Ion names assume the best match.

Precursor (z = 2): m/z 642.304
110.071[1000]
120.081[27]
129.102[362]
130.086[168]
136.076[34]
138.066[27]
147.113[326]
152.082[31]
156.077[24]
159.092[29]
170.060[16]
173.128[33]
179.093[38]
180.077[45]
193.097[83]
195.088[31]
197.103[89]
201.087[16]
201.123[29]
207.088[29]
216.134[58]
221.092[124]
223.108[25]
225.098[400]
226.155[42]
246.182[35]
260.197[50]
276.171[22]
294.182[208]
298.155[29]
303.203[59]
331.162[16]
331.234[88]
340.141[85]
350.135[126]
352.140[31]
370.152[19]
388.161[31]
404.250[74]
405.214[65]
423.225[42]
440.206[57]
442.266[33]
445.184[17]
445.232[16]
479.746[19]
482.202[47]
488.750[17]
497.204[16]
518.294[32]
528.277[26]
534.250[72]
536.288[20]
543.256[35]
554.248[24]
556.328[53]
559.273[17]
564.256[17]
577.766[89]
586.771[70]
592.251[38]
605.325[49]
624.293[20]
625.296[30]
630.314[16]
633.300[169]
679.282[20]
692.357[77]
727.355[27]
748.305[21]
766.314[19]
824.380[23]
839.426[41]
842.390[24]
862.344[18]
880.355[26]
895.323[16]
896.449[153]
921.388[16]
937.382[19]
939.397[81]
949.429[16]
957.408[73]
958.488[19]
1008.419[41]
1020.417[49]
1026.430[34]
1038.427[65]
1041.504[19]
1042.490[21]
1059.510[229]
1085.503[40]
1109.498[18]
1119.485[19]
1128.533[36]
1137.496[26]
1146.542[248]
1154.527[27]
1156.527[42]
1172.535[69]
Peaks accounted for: {"y1 +K": 147.113, "y2 +V": 246.182, "y3 +G": 303.203, "y4 +T": 404.250, "y5 +N": 518.294, "y6 +S": 605.325, "y7 +S": 692.357, "y8 +F": 839.426, "y9 +G": 896.449, "y10 +Y": 1059.510, "y11 +S": 1146.542, "b2 +HS": 225.098, "b3 +Y": 388.161, "b4 +G": 445.184, "b5 +F": 592.251, "b6 +S": 679.282, "b7 +S": 766.314, "b8 +N": 880.355, "b10 +TG": 1038.427, "b11 +V": 1137.496, "y1-H2O": 129.102, "y1-NH3": 130.086, "y10-H2O": 1041.504, "y10-NH3": 1042.490, "y11-H2O": 1128.533, "b2-H2O": 207.088, "b3-H2O": 370.152, "b7-H2O": 748.305, "b8-H2O": 862.344, "b9-H2O++": 482.202, "b10-H2O": 1020.417, "b11-H2O": 1119.485, "a2": 197.103, "a5": 564.256, "a11": 1109.498, "prec-H2O++": 633.300, "int YG-CO": 193.097, "int YG": 221.092, "imm. H": 110.071, "imm. F": 120.081, "imm. Y": 136.076}
Candidate: HSYGFSSNTGVK
Estimated confidence: 0.99
Mods: none
Chemical formula: C56H82N16O19
Calculated mass: 1282.5942 Da
Bonds covered: 11 of 11
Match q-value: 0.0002
Neutral mass: 1282.593 Da
Order taken from the database: none

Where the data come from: Proteins were cut into peptides with trypsin. Acquisition: HCD on Orbitrap Exploris 480.